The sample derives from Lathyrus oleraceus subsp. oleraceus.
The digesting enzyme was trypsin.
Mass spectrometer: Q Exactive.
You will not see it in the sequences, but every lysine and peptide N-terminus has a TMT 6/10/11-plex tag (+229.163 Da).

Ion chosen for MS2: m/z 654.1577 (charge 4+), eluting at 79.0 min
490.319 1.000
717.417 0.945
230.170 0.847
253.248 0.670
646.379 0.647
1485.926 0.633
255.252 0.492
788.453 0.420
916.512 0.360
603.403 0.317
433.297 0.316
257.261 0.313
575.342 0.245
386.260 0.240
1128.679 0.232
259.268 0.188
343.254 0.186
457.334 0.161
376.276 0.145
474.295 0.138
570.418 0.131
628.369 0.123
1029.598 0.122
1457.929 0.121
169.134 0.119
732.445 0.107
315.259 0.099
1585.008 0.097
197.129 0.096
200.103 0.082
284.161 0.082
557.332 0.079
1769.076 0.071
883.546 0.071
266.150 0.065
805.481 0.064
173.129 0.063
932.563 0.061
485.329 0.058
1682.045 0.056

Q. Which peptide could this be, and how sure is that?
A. IMTAAAQLVKPVSLELGGK
Reliability: 99%

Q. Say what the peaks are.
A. [(376.276, "y1+"), (433.297, "y2+"), (490.319, "y3+"), (603.403, "y4+"), (732.445, "y5+"), (932.563, "y7+"), (1585.008, "y11+"), (343.254, "b1+"), (474.295, "b2+"), (575.342, "b3+"), (646.379, "b4+"), (717.417, "b5+"), (788.453, "b6+"), (916.512, "b7+"), (1029.598, "b8+"), (1485.926, "b10+"), (1682.045, "b12+"), (1769.076, "b13+"), (557.332, "b3-H2O+"), (628.369, "b4-H2O+"), (315.259, "a1+"), (1457.929, "a10+"), (169.134, "int(PV-CO)"), (197.129, "int(PV)"), (200.103, "int(AQ)"), (266.150, "int(PVS-H2O)"), (284.161, "int(PVS)"), (457.334, "int(VK)"), (570.418, "int(LVK)"), (230.170, "whole tag")]

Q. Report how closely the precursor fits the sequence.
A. The calculated value is m/z 654.1550, and the resulting error is +4.2 ppm.

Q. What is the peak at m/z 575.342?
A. m/z 575.342 is b3+: the first 3 residues (IMT), charge 1+.

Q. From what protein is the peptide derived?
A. Aminoaldehyde dehydrogenase 2, peroxisomal (AMADH2, Q93YB2, Pisum sativum), residues 246 to 264.